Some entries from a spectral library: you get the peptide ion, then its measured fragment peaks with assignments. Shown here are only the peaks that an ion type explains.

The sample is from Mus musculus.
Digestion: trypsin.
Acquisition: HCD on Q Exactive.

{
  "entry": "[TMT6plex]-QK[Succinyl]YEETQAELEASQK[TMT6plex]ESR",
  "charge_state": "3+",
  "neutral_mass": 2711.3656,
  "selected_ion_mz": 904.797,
  "peak_list": [[1476.784, 9, "y11+"], [1406.753, 10, "y10+ isotope"], [1405.740, 9, "y10+"], [1307.632, 9, "b8+"], [1276.707, 18, "y9+"], [1236.592, 10, "b7+"], [1163.625, 25, "y8+"], [1108.534, 14, "b6+"], [1090.524, 8, "b6-H2O+"], [1064.524, 20, "y16++ isotope"], [1064.022, 12, "y16++"], [1034.579, 28, "y7+"], [1007.489, 41, "b5+"], [963.544, 25, "y6+"], [946.518, 9, "y6-NH3+"], [917.973, 8, "y14++"], [899.126, 17, "prec-NH3+++"], [898.794, 9, "prec-H2O+++"], [878.444, 44, "b4+"], [853.451, 18, "y13++"], [802.928, 9, "y12++"], [749.402, 38, "b3+"], [738.897, 10, "y11++"], [721.408, 8, "a3+"], [703.380, 7, "y10++"], [654.322, 17, "b8++"], [638.856, 43, "y9++"], [586.340, 48, "b2+"], [545.765, 11, "b6-H2O++"], [517.794, 41, "y7++"], [504.248, 7, "b5++"], [486.323, 19, "internal-QK[TMT6plex]"], [358.229, 61, "b1+"], [330.234, 25, "a1+"], [262.151, 76, "y2+"], [230.170, 100, "cleaved tag"], [230.114, 13, "internal-TQ"], [201.087, 9, "internal-AE"], [175.119, 32, "y1+"], [158.092, 10, "y1-NH3+"], [136.076, 15, "imm. Y"], [102.056, 11, "imm. E"], [101.072, 8, "imm. Q"]]
}
Reliability: 90%

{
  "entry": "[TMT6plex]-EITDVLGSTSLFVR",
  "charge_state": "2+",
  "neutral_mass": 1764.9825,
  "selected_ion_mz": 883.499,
  "peak_list": [[1408.792, 11, "y13+ isotope"], [1407.777, 7, "y13+"], [1295.702, 13, "y12+ isotope"], [1294.705, 12, "y12+"], [1214.649, 6, "b10-H2O+"], [1193.646, 6, "y11+"], [1078.627, 29, "y10+"], [1044.578, 4, "b8+"], [1026.566, 4, "b8-H2O+"], [979.558, 14, "y9+"], [957.546, 12, "b7+"], [900.526, 19, "b6+"], [874.998, 6, "prec-H2O++ isotope"], [874.492, 5, "prec-H2O++"], [866.473, 17, "y8+"], [787.441, 35, "b5+"], [759.442, 5, "a5+"], [688.372, 94, "b4+"], [670.361, 5, "b4-H2O+"], [573.343, 9, "b3+"], [472.297, 31, "b2+"], [444.302, 19, "a2+"], [421.256, 5, "y3+"], [404.231, 8, "y3-NH3+"], [359.213, 99, "b1+"], [331.218, 47, "a1+"], [274.188, 5, "y2+"], [257.161, 8, "y2-NH3+"], [230.170, 100, "cleaved tag"], [217.082, 4, "internal-TD"], [201.124, 4, "internal-SL"], [175.119, 54, "y1+"], [158.093, 11, "y1-NH3+"], [120.081, 27, "imm. F"], [112.087, 7, "imm. R-NH3"], [102.055, 4, "imm. E"]]
}
Reliability: 99%

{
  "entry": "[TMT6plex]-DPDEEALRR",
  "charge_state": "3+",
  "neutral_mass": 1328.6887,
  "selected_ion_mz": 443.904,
  "peak_list": [[815.364, 7, "b5+"], [686.320, 20, "b4+"], [658.325, 8, "a4+"], [557.278, 60, "b3+"], [498.315, 18, "y4-NH3+"], [493.257, 43, "y8++"], [442.250, 13, "b2+"], [427.278, 14, "y3-NH3+"], [387.217, 48, "y6++"], [378.212, 17, "y6-H2O++"], [345.197, 100, "b1+"], [331.222, 6, "y2+"], [329.172, 7, "y8+++"], [322.696, 26, "y5++"], [314.194, 14, "y2-NH3+"], [313.690, 6, "y5-H2O++"], [258.174, 34, "y4++"], [249.661, 6, "y4-NH3++"], [230.170, 24, "cleaved tag"], [213.087, 14, "internal-PD"], [175.119, 83, "y1+"], [158.093, 16, "y1-NH3+"], [157.109, 8, "y1-H2O+"], [112.087, 23, "imm. R-NH3"], [102.055, 40, "imm. E"]]
}
Reliability: 99%